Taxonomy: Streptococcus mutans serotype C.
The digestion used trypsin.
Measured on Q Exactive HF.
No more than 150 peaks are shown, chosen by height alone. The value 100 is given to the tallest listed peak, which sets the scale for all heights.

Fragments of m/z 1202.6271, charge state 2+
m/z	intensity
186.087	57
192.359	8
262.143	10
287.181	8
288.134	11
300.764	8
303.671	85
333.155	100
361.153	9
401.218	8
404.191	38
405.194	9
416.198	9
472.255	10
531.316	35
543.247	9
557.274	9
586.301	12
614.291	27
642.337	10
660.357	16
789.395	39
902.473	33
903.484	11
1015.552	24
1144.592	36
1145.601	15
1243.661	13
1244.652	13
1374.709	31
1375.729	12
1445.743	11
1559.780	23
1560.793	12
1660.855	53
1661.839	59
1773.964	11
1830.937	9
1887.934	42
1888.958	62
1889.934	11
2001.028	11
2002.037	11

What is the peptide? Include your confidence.
ANFALGGITNAMVELLEEGLVDK, probability 99%

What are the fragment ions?
262.143  y2
531.316  y5
660.357  y6
789.395  y7
902.473  y8
1015.552  y9
1144.592  y10
1243.661  y11
1374.709  y12
1445.743  y13
1559.780  y14
1660.855  y15
1773.964  y16
1830.937  y17
1887.934  y18
2001.028  y19
186.087  b2
333.155  b3
404.191  b4
642.337  y6-H2O
557.274  b6-NH3
614.291  b7-NH3
405.194  b4 13C
903.484  y8 13C
1145.601  y10 13C
1560.793  y14 13C
2002.037  y19 13C